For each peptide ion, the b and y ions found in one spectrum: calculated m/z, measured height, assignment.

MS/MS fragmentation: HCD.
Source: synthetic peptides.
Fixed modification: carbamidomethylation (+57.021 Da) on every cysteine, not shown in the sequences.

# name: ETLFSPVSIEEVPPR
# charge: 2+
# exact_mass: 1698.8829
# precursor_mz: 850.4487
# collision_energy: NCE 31
(1122.62 | 100) <y10>
(1209.65 | 63) <y11>
(369.22 | 60) <y3>
(926.49 | 25) <y8>
(1356.72 | 22) <y12>
(231.10 | 14) <b2>
(344.18 | 14) <b3>
(726.38 | 14) <y6>
(175.12 | 11) <y1>
(468.29 | 9) <y4>
(561.81 | 8) <y10++>
(839.46 | 8) <y7>
(1025.56 | 8) <y9>
(597.34 | 7) <y5>
(578.28 | 4) <b5>
(774.40 | 4) <b7>
(1469.80 | 4) <y13>
(605.33 | 3) <y11++>

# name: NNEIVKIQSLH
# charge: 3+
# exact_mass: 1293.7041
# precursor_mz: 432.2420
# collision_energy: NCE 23
(412.75 | 100) <y7++>
(469.30 | 75) <y8++>
(533.82 | 71) <y9++>
(363.22 | 29) <y6++>
(590.84 | 25) <y10++>
(229.09 | 21) <b2>
(156.08 | 14) <y1>
(358.14 | 13) <b3>
(597.34 | 13) <y5>
(484.25 | 9) <y4>
(725.43 | 8) <y6>
(356.19 | 7) <y3>
(299.17 | 3) <y5++>
(471.22 | 3) <b4>
(824.50 | 3) <y7>

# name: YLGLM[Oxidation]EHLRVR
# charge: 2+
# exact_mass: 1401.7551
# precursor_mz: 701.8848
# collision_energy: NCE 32
(175.12 | 100) <y1>
(334.18 | 56) <b3>
(277.15 | 36) <b2>
(680.43 | 33) <y5>
(340.72 | 26) <y5++>
(274.19 | 18) <y2>
(563.81 | 18) <y9++>
(447.26 | 13) <b4>
(620.35 | 13) <y10++>
(405.24 | 12) <y6++>
(543.37 | 11) <y4>
(809.47 | 11) <y6>
(430.29 | 8) <y3>
(478.76 | 8) <y7++>
(1126.61 | 7) <y9>
(1129.58 | 7) <b9>
(614.83 | 6) <b10++>
(565.29 | 5) <b9++>
(956.51 | 5) <y7>
(535.30 | 4) <y8++>